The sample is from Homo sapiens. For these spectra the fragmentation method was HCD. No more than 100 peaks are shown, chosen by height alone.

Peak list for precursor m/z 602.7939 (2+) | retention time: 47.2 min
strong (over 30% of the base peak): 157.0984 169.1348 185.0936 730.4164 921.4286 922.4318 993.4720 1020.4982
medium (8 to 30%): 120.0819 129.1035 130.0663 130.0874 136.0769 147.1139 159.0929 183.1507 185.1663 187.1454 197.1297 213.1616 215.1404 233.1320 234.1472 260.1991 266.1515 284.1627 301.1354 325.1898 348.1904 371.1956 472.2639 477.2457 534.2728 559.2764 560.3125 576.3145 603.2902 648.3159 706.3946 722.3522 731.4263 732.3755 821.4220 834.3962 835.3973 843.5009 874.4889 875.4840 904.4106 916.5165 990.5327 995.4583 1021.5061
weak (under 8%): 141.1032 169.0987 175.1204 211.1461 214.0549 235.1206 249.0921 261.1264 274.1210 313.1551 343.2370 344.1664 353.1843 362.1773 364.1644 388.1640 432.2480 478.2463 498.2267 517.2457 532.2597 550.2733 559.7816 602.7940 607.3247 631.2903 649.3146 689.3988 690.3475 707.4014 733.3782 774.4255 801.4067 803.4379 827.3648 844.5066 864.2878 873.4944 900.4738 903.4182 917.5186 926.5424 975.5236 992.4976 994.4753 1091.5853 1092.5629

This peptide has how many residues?
Its length is 10 residues.

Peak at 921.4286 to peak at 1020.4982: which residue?
The match is valine (V): gap 99.0696, residue mass 99.0684.

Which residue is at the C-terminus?
K, that is, lysine.

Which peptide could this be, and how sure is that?
1. SPVSWNWNSK - 0.99

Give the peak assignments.
y7	921.4286
b2	185.0936
a2	157.0984
y7 isotope	922.4318
y8	1020.4982
y6	834.3962
y5	648.3159
y1-H2O	129.1035
b3	284.1627
y4	534.2728
y3	348.1904
y1	147.1139
Imm-W	159.0929
y9++	559.2764
y8 isotope	1021.5061
b3-H2O	266.1515
y2	234.1472
b4	371.1956
y6 isotope	835.3973
y1-NH3	130.0874
parent++ isotope	603.2902
y7-NH3	904.4106
b4-H2O	353.1843
int SWN	388.1640
parent++	602.7940
y7-H2O	903.4182
y5-NH3	631.2903
y9++ isotope	559.7816
y4-NH3	517.2457
y9-H2O++	550.2733
y5 isotope	649.3146